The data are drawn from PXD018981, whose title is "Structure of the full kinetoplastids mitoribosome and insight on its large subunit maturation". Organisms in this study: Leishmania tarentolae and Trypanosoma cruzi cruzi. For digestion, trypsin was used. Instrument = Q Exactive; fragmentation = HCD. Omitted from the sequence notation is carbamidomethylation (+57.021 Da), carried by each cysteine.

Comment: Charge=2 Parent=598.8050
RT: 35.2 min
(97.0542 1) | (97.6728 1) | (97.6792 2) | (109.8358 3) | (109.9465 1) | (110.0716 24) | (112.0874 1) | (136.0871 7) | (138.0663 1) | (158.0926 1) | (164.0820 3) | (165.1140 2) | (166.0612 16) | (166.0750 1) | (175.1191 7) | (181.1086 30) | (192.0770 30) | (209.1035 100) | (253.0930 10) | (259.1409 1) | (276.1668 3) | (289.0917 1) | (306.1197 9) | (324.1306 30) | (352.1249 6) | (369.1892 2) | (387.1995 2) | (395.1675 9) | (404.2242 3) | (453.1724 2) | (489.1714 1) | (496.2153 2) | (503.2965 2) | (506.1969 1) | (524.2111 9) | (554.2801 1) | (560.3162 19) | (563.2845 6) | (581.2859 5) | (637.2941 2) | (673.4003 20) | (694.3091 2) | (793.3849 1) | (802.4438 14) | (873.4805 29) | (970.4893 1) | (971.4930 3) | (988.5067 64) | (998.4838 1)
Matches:
  AHDAELGVQTR [confident, 99%]
PTMs: none | Elemental formula: C49H81N17O18 | Calculated monoisotopic mass: 1195.5945 Da | Matched intensity: 82% | Cleavages seen: 10 of 10 | Neutral mass: 1195.595 Da | Stretches of unproven order: none
Identified fragments: 175.1191 is y1 | 276.1668 is y2 | 404.2242 is y3 | 503.2965 is y4 | 560.3162 is y5 | 673.4003 is y6 | 802.4438 is y7 | 873.4805 is y8 | 988.5067 is y9 | 563.2845 is y10++ | 209.1035 is b2 | 324.1306 is b3 | 395.1675 is b4 | 524.2111 is b5 | 637.2941 is b6 | 793.3849 is b8 | 158.0926 is y1-NH3 | 259.1409 is y2-NH3 | 387.1995 is y3-NH3 | 970.4893 is y9-H2O | 554.2801 is y10-H2O++ | 306.1197 is b3-H2O | 506.1969 is b5-H2O | 181.1086 is a2 | 496.2153 is a5 | 253.0930 is int. HD | 453.1724 is int. HDAE | 110.0716 is immonium H | 112.0874 is immonium R-NH3